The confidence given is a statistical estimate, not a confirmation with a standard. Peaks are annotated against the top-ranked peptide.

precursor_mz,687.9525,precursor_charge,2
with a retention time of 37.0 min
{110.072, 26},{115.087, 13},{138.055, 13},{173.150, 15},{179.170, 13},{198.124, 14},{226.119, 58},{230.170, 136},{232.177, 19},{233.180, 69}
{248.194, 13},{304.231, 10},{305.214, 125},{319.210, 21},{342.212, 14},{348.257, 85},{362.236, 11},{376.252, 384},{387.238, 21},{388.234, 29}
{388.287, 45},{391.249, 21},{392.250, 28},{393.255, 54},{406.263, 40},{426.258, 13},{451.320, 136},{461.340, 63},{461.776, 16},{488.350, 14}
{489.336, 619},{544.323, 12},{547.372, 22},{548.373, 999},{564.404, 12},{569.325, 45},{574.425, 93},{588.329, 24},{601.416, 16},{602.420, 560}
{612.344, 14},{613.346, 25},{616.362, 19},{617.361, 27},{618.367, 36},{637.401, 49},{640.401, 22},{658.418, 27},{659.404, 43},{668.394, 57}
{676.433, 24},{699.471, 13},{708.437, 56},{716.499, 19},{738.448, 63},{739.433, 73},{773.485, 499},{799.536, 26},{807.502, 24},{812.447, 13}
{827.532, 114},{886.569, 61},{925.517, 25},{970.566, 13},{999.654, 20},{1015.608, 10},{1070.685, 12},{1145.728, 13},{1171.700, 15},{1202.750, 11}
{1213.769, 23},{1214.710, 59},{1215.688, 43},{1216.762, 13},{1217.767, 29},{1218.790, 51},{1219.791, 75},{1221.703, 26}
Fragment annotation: {"451.320": "y1", "548.373": "y2", "676.433": "y3", "773.485": "y4", "886.569": "y5", "999.654": "y6", "376.252": "b1", "489.336": "b2", "602.420": "b3", "699.471": "b4", "827.532": "b5", "658.418": "y3-H2O", "659.404": "y3-NH3", "348.257": "a1", "461.340": "a2", "574.425": "a3", "799.536": "a5", "198.124": "int. PQ-CO", "226.119": "int. PQ", "305.214": "whole tag"}
Peptide: [+304.2071]-ALLPQPK[+304.2071] - confident, 99%
Modified residues: a TMTpro tag on the N-terminus and a TMTpro tag on K7 | Molecular formula: C52[13C]14H113N11[15N]4O15 | Calculated mass: 1373.8892 Da | Error: +0.9 ppm | Matched intensity: 70% | Backbone bonds with an ion: 6 of 6 | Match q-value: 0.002 | Protein: Proline-rich protein PRCC (PRCC, Q92733) | Order not fixed by the main ion series: none

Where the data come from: The specimen is from Homo sapiens. The sample: material: cells; health: childhood B cell precursor acute lymphoblastic leukemia; extract: soluble protein after heat treatment; fraction: 56. The protease used was trypsin. The instrument in this experiment was Q Exactive HF; ions were fragmented by HCD.